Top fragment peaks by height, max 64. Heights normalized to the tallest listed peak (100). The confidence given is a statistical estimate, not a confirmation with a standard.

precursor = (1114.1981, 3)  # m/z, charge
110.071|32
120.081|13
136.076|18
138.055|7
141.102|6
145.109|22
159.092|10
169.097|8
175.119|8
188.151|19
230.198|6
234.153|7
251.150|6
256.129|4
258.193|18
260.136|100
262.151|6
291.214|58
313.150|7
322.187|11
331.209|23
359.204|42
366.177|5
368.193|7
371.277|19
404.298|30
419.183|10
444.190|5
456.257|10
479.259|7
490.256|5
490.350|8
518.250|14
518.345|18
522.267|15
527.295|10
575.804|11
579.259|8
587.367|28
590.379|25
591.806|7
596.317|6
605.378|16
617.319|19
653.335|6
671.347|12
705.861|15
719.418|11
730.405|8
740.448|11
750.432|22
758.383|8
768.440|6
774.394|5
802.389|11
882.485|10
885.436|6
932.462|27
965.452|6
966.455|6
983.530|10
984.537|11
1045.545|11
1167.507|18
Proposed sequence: [+144.1021]-NC[+57.0215]VVLSDIHIDIMDYIQPATC[+57.0215]TDAEFR 0.99
Monoisotopic mass: 3339.5696 Da
Error: +0.9 ppm
Intensity explained: 29%
Bond coverage: 13 of 26
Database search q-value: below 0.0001
Protein match: Coatomer subunit beta (Copb1, Q9JIF7)
Protein's organism: Mus musculus
Order not shown by the fragments: N1-C2, S6-D7, I10-D11, I12-D14, Y15-Q17, P18-D23, A24-E25
Peak assignments: {"H immonium": 110.071, "F immonium": 120.081, "Y immonium": 136.076, "cleaved tag": 145.109, "y1": 175.119, "y2": 322.187, "int DIH": 366.177, "b2": 419.183, "int DIHI": 479.259, "a3": 490.256, "b3": 518.250, "y4": 522.267, "b9^2": 591.806, "b4": 617.319, "b11^2": 705.861, "b5": 730.405, "b14^2": 885.436, "b7": 932.462, "b8": 1045.545, "y10": 1167.507}

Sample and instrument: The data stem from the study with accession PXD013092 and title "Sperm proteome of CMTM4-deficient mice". The sample comes from Mus musculus. Recorded for this sample: material: sperm; itraq mix: Cmtm4 knockout and wild type. Digest: trypsin. Measurements were performed with Q Exactive as the instrument.